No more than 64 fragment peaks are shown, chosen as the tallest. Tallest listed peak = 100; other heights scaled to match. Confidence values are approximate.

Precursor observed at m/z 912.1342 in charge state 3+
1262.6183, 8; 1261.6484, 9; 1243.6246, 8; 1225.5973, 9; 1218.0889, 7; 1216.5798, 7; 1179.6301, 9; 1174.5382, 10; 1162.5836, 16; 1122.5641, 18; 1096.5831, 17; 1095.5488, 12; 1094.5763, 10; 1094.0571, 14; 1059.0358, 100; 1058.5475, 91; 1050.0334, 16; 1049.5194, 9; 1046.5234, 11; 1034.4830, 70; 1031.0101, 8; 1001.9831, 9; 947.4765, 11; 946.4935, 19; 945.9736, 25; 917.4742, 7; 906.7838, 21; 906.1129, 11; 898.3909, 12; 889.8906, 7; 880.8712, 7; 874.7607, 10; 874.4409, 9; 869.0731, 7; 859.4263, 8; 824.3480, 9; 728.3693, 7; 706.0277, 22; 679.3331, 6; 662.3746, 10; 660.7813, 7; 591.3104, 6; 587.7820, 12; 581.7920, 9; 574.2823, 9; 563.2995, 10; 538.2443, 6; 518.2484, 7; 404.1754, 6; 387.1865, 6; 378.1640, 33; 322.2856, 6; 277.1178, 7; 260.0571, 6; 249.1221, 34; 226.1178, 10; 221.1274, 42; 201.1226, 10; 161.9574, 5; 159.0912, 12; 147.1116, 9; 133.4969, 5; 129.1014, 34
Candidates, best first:
1. TFEIGAPQGPVQNGNQPTHVVSSLEK	90%
Molecular formula: C119H188N34O40
Monoisotopic mass: 2733.3722 Da
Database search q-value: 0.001
Protein match: LiPocalin-Related protein (lpr-5, Q23163)
Species: Caenorhabditis elegans
Residues the ladder does not order: T1-F2, P7-Q8, P10-Q12, N13-Q16, P17-V20, S22-E25
Matched peaks: 1058.5475 (y20++), 221.1274 (a2), 129.1014 (y1-H2O), 249.1221 (b2), 378.1640 (b3), 945.9736 (y18++), 1122.5641 (y22++), 1096.5831 (y10), 1050.0334 (y20-NH3++), 1094.0571 (y21++), 906.1129 (precursor-H2O+++), 563.2995 (y5), 226.1178 (int. GAP), 662.3746 (y6), 147.1116 (y1), 1049.5194 (y20-H2O++), 1225.5973 (b12), 1243.6246 (y24++), 917.4742 (y17++)

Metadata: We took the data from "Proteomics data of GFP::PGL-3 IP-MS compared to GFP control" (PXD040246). Species: Caenorhabditis elegans. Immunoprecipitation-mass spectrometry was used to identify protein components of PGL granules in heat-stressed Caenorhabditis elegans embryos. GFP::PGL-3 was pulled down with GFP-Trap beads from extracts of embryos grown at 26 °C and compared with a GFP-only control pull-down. The sample: material: embryos; treatment: heat stress (26 °C); extract: GFP-Trap immunoprecipitation. Digestion enzyme: trypsin. Spectra were acquired by HCD fragmentation; the instrument was Orbitrap Exploris 480.